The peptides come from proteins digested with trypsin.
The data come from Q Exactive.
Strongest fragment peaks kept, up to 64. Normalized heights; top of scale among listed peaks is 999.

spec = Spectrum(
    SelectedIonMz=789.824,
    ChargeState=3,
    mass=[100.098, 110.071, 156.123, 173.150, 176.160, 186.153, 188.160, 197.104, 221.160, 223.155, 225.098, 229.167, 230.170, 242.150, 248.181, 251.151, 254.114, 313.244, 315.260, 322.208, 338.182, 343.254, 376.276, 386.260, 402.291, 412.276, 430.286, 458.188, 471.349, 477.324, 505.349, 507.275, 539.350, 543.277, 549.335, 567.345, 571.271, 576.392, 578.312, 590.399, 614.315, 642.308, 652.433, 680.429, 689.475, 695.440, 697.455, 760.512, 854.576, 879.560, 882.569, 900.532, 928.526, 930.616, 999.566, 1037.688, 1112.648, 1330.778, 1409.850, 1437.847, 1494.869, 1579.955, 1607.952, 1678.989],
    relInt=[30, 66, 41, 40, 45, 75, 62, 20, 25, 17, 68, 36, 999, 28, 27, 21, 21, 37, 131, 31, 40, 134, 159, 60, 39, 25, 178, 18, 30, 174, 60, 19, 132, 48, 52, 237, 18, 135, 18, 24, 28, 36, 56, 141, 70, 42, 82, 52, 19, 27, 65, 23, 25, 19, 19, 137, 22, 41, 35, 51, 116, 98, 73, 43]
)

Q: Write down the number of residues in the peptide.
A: Its length is 16 residues.

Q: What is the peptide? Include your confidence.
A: [TMT6plex]-LSHLK[TMT6plex]PSSEGLAIVTK[TMT6plex]
Confidence: 99%

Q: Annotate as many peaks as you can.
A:
H immonium 110.071
internal-SH-CO 197.104
internal-HL-CO 223.155
internal-SH 225.098
whole tag 230.170
internal-GLA 242.150
internal-HL 251.151
a1 315.260
internal-SHL 338.182
b1 343.254
y1 376.276
a2 402.291
b2-H2O 412.276
b2 430.286
internal-PSSEG 458.188
internal-LK[TMT6plex] 471.349
y2 477.324
a3 539.350
b3-H2O 549.335
b3 567.345
internal-PSSEGL 571.271
y3 576.392
a4 652.433
b4 680.429
y4 689.475
internal-SHLK[TMT6plex] 695.440
y5 760.512
y7 930.616
b5 1037.688
y11 1330.778
a9 1409.850
b9 1437.847
b10 1494.869
a11 1579.955
b11 1607.952
b12 1678.989